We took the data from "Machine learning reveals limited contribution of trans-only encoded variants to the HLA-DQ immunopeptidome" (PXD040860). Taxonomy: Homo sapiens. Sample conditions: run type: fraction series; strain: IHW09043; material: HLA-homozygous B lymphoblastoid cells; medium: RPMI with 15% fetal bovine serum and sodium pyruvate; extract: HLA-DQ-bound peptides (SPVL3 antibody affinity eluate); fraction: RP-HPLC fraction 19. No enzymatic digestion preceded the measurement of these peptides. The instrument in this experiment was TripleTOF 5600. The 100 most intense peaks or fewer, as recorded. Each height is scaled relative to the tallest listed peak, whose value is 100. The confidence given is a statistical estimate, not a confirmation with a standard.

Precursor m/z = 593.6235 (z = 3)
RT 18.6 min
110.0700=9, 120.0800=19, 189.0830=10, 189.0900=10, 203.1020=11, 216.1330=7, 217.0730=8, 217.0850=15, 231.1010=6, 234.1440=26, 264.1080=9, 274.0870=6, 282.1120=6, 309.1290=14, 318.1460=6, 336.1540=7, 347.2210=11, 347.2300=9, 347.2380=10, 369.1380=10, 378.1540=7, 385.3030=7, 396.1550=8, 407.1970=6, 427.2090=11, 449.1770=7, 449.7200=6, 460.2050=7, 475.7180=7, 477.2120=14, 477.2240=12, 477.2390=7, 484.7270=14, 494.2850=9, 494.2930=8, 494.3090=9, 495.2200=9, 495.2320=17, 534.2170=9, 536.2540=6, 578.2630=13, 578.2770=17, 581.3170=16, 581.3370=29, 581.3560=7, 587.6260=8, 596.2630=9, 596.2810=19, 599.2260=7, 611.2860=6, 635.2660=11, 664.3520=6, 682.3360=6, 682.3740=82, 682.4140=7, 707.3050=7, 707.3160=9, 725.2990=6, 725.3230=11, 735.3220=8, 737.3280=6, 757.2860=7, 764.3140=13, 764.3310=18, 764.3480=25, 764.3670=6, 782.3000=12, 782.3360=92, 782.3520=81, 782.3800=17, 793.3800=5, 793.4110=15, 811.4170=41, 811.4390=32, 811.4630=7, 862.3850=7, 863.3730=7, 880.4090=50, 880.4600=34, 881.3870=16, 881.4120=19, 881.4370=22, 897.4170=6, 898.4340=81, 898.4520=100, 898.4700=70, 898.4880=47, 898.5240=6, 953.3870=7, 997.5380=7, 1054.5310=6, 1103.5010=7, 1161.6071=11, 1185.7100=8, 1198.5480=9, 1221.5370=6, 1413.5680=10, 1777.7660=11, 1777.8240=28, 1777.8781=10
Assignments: immonium H = 110.0700 | immonium F = 120.0800 | y(2)-H2O = 216.1330 | y(2) = 234.1440 | b(3) = 309.1290 | internal TSF-H2O = 318.1460 | internal TSF = 336.1540 | y(3) = 347.2300 | b(4)-H2O = 378.1540 | b(4) = 396.1550 | b(10)-H2O^2+ = 475.7180 | b(5)-H2O = 477.2240 | b(10)^2+ = 484.7270 | y(4) = 494.2930 | b(5) = 495.2320 | b(6)-H2O = 578.2630 | y(5) = 581.3370 | p-H2O^3+ = 587.6260 | b(6) = 596.2810 | y(6) = 682.3740 | b(7)-H2O = 707.3160 | b(7) = 725.3230 | b(8)-H2O = 764.3310 | b(15)-H2O^2+ = 764.3480 | b(8) = 782.3360 | y(7)-H2O = 793.4110 | y(7) = 811.4170 | y(8)-NH3 = 881.4370 | y(8) = 898.4520 | y(9) = 997.5380 | y(10) = 1054.5310 | b(12) = 1198.5480
Candidate: NGHSVTEGVSETSFLSK, 0.99
Chemical formula: C75H119N21O29; Calculated monoisotopic mass: 1777.8483 Da; Bond coverage: 13 of 16; Measured neutral mass: 1777.849 Da